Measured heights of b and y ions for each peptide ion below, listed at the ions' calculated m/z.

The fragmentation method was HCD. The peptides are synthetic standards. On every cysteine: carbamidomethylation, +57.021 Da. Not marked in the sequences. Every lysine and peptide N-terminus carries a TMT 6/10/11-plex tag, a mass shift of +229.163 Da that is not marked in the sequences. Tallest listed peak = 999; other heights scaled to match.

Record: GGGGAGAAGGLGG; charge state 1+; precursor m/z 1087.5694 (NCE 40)
133.061 = 10 y(2)
246.145 = 20 y(3)
287.192 = 320 b(1)
344.213 = 250 b(2)
401.235 = 300 b(3)
458.256 = 609 b(4)
529.293 = 549 b(5)
586.315 = 999 b(6)
657.352 = 539 b(7)
728.389 = 190 b(8)
785.410 = 190 b(9)
842.432 = 140 b(10)

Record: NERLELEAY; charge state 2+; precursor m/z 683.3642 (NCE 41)
182.081 = 717 y(1)
253.118 = 218 y(2)
344.213 = 243 b(1)
371.724 = 64 b(4)^2
436.245 = 999 b(5)^2
473.256 = 320 b(2)
492.787 = 243 b(6)^2
557.309 = 781 b(7)^2
592.827 = 90 b(8)^2
629.357 = 64 b(3)
742.441 = 38 b(4)
871.484 = 218 b(5)
893.473 = 141 y(7)
984.568 = 77 b(6)
1022.515 = 51 y(8)
1113.610 = 128 b(7)
1184.647 = 13 b(8)

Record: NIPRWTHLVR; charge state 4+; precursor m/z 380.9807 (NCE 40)
175.119 = 999 y(1)
262.669 = 44 y(4)^2
274.187 = 500 y(2)
344.213 = 911 b(1)
355.729 = 397 b(4)^2
387.271 = 543 y(3)
448.769 = 44 b(5)^2
457.297 = 426 b(2)
499.293 = 73 b(6)^2
524.330 = 103 y(4)
532.809 = 44 y(8)^2
625.378 = 59 y(5)
710.451 = 15 b(4)
811.457 = 88 y(6)

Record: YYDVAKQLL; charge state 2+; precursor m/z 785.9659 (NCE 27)
393.234 = 230 b(1)
556.297 = 90 b(2)
599.847 = 240 b(6)^2
663.877 = 529 b(7)^2
671.324 = 559 b(3)
720.419 = 999 b(8)^2
730.502 = 70 y(4)
770.392 = 110 b(4)
801.540 = 130 y(5)
841.429 = 70 b(5)
900.608 = 410 y(6)
1015.635 = 80 y(7)
1178.698 = 120 y(8)

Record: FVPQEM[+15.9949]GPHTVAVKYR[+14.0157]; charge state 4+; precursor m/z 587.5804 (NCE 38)
189.135 = 120 y(1)
352.198 = 20 y(2)
377.239 = 240 b(1)
404.766 = 10 y(4)^2
406.250 = 100 y(8)^3
438.601 = 130 y(9)^3
440.284 = 60 y(5)^2
457.608 = 130 y(10)^3
476.307 = 999 b(2)
489.819 = 150 y(6)^2
506.620 = 100 y(11)^3
540.342 = 470 y(7)^2
549.634 = 10 y(12)^3
573.360 = 20 b(3)
592.321 = 20 y(13)^3
608.872 = 230 y(8)^2
624.672 = 90 y(14)^3
634.818 = 20 b(9)^2
657.398 = 220 y(9)^2
666.041 = 30 b(14)^3
685.909 = 290 y(10)^2
701.418 = 180 b(4)
720.396 = 20 b(15)^3
759.427 = 40 y(11)^2
770.395 = 10 b(12)^2
808.524 = 20 y(4)
823.948 = 30 y(12)^2
830.461 = 140 b(5)
879.561 = 30 y(5)
887.977 = 10 y(13)^2
936.504 = 20 y(14)^2
978.630 = 20 y(6)
1034.518 = 20 b(7)
1079.677 = 30 y(7)

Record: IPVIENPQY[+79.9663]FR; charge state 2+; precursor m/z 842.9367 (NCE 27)
175.119 = 30 y(1)
322.187 = 20 y(2)
343.254 = 999 b(1)
539.375 = 50 b(3)
652.460 = 30 b(4)
671.813 = 90 y(10)^2
781.502 = 50 b(5)
790.328 = 60 y(5)
895.545 = 40 b(6)
904.371 = 40 y(6)
1146.498 = 20 y(8)
1342.619 = 190 y(10)